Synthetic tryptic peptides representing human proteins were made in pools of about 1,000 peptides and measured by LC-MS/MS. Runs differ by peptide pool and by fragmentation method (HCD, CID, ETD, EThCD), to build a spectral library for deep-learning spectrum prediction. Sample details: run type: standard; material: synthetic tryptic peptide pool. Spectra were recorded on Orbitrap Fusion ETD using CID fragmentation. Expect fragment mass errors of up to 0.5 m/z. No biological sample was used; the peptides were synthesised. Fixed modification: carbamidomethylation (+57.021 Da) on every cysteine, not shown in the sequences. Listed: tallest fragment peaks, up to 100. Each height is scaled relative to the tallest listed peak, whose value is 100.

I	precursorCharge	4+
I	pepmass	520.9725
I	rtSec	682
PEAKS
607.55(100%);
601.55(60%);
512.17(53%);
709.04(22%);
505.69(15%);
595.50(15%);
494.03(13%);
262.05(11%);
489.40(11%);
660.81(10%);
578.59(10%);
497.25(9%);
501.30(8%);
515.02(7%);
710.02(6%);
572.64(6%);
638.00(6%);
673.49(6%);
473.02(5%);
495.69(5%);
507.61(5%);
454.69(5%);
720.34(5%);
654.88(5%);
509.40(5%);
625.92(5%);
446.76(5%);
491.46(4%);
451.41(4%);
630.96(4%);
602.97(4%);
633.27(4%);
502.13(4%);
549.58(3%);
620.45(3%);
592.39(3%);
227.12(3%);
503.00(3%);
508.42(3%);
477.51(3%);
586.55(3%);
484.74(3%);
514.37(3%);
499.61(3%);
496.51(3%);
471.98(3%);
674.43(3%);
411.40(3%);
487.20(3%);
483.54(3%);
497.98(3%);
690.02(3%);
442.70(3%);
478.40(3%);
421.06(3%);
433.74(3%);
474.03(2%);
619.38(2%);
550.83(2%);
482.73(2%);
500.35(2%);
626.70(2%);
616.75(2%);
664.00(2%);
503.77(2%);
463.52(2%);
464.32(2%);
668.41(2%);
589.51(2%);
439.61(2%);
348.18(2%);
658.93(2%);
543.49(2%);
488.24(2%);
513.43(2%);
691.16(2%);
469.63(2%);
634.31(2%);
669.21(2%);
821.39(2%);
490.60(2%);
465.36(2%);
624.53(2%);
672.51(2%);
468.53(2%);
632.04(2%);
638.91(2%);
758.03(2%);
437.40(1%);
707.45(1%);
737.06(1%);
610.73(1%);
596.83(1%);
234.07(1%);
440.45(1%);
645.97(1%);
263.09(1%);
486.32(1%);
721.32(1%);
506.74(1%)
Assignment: TCSSMTSHGSSHTSGVESGGK (prob. 0.99)
Modifications: only the fixed ones | Elemental formula: C79H129N27O35S2 | Monoisotopic mass: 2079.8586 Da | Mass error: +1.1 ppm | Explained intensity: 30% | Bonds covered: 6 of 20 | Observed mass: 2079.861 Da | Order not fixed by the main ion series: S3-M5, T6-H8, G9-T13, G15-K21
Marked peaks: {"y19(3+) or b18(3+)": 607.55, "y16(3+)": 505.69, "y13(2+)": 595.50, "b2": 262.05, "y20(3+)": 660.81, "y18(3+) or b17(3+)": 578.59, "y8": 720.34, "y7": 633.27, "y7 13C": 634.31, "y8 13C": 721.32}